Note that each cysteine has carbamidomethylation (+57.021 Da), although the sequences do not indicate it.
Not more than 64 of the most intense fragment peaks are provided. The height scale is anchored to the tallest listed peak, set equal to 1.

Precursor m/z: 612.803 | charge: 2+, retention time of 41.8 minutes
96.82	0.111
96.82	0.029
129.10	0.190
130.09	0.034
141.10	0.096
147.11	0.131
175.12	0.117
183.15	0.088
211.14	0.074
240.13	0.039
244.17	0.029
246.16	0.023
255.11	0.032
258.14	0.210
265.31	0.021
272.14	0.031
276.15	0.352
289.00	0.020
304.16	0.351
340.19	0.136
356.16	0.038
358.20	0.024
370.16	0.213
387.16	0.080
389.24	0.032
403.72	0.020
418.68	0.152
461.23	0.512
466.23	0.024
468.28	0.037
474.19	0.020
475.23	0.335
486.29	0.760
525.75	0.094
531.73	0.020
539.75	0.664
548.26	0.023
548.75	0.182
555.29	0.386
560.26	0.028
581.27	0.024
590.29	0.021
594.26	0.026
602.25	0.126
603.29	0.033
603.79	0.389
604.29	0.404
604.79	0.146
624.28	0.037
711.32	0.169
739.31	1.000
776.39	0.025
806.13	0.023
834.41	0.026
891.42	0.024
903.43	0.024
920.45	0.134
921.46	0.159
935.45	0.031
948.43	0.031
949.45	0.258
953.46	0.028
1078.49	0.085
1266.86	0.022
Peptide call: DRDSQHPIEK
P(correct): 99%
Mods: none
Calculated mass: 1223.5895 Da
Matched intensity: 74%
Cleavages seen: 9 of 9
Observed mass: 1223.591 Da
Assigned peaks:
96.82	0.111 unknown
96.82	0.029 unknown
129.10	0.190 y1-H2O
130.09	0.034 y1-NH3
141.10	0.096 unknown
147.11	0.131 y1
175.12	0.117 unknown
183.15	0.088 int PI-CO
211.14	0.074 int PI
240.13	0.039 unknown
244.17	0.029 unknown
246.16	0.023 unknown
255.11	0.032 b2-NH3
258.14	0.210 y2-H2O
265.31	0.021 unknown
272.14	0.031 b2
276.15	0.352 y2
289.00	0.020 unknown
304.16	0.351 unknown
340.19	0.136 int PIE
356.16	0.038 unknown
358.20	0.024 unknown
370.16	0.213 b6++
387.16	0.080 b3
389.24	0.032 y3
403.72	0.020 unknown
418.68	0.152 b7++
461.23	0.512 unknown
466.23	0.024 b8-H2O++
468.28	0.037 y4-H2O
474.19	0.020 b4
475.23	0.335 b8++
486.29	0.760 y4
525.75	0.094 unknown
531.73	0.020 unknown
539.75	0.664 b9++
548.26	0.023 unknown
548.75	0.182 unknown
555.29	0.386 y9++
560.26	0.028 unknown
581.27	0.024 unknown
590.29	0.021 unknown
594.26	0.026 unknown
602.25	0.126 b5
603.29	0.033 unknown
603.79	0.389 precursor-H2O++
604.29	0.404 precursor-NH3++
604.79	0.146 unknown
624.28	0.037 unknown
711.32	0.169 a6
739.31	1.000 b6
776.39	0.025 unknown
806.13	0.023 unknown
834.41	0.026 unknown
891.42	0.024 unknown
903.43	0.024 unknown
920.45	0.134 unknown
921.46	0.159 a8
935.45	0.031 y8-H2O
948.43	0.031 unknown
949.45	0.258 b8
953.46	0.028 y8
1078.49	0.085 b9
1266.86	0.022 unknown

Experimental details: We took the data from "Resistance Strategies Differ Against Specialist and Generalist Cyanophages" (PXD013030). Recorded for this sample: organism: Synechococcus; treatment: cyanophage infection. The digest was prepared with trypsin. The instrument in this experiment was Q Exactive; ions were fragmented by HCD.